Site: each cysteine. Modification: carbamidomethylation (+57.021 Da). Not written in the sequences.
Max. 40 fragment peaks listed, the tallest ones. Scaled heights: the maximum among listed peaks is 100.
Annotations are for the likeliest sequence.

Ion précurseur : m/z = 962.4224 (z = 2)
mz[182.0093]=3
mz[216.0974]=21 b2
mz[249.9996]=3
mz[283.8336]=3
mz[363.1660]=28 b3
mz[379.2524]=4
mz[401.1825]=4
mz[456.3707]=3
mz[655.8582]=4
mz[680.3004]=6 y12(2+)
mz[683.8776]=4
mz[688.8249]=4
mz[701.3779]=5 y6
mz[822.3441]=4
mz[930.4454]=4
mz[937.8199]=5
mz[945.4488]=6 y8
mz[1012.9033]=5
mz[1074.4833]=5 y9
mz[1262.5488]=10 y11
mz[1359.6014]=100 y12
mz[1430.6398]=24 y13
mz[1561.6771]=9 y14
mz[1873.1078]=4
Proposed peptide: TNFMAPGMEEDRPMGQI (near certain, 99%)
Modified residues: none
Molecular formula: C80H126N22O27S3
Monoisotopic mass: 1922.8325 Da
Mass error: -1.2 ppm
Matched intensity: 79%
Protein: NADH-ubiquinone oxidoreductase 78 kDa subunit, mitochondrial (CTHT_0005960, G0RYA1)
Species: Chaetomium thermophilum
Observed mass: 1922.830 Da
Peptide ends: one end was not made by the enzyme

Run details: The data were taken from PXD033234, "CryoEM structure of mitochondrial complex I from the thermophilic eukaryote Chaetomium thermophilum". Derived from Thermochaetoides thermophila. Recorded for this sample: material: purified mitochondrial complex I. The protein sample was treated with trypsin for digestion. For these measurements the instrument was Orbitrap Fusion Lumos and fragmentation was done by HCD.